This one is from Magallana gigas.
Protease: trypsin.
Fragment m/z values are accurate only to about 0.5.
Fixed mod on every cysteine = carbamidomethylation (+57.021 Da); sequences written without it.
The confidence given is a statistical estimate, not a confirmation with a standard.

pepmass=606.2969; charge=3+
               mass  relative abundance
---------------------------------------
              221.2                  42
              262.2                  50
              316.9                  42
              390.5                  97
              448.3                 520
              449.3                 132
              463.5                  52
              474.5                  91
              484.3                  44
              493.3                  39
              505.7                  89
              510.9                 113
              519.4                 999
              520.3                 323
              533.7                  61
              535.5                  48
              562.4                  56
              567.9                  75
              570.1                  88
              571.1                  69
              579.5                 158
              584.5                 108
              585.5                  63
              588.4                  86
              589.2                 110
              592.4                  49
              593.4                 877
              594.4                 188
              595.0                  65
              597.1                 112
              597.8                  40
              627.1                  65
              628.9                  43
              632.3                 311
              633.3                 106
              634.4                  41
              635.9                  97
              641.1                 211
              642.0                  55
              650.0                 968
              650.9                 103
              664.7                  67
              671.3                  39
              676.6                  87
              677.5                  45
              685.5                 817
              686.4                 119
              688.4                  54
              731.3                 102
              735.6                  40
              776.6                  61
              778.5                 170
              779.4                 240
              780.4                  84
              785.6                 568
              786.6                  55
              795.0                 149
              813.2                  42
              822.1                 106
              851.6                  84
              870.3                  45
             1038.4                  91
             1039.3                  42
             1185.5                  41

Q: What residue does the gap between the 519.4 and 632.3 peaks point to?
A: The spacing comes out at 112.9. That corresponds to leucine or isoleucine (L/I), residue mass 113.1.

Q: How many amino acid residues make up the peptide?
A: It has 16 residues.

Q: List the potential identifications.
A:
1) DLQDHFGGPAFLAWSR (99%)

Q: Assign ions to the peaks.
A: 262.2 is y2+, 316.9 is y5++, 390.5 is y6++, 448.3 is y3+, 449.3 is y3+ 13C, 474.5 is y8++, 484.3 is b9++, 510.9 is b10-H2O++, 519.4 is y4+, 520.3 is y4+ 13C, 584.5 is b11-H2O++, 593.4 is b11++, 632.3 is y5+, 633.3 is y5+ 13C, 641.1 is b12-H2O++, 650.0 is b12++, 676.6 is b13-H2O++, 685.5 is b13++, 731.3 is y13++, 778.5 is b14++, 779.4 is y6+, 780.4 is y6+ 13C, 795.0 is y14++, 822.1 is b15++, 851.6 is y15++, 870.3 is b8+, 1038.4 is b10+, 1039.3 is b10+ 13C, 1185.5 is b11+

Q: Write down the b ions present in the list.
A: b8, b9, b10, b11, b12, b13, b14 and b15.

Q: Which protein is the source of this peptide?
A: Alpha-N-acetylglucosaminidase (CGI_10021969, K1QMS4), residues 201 to 216 (shared; other genes: 5).

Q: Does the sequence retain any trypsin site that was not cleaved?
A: Missed sites: 0.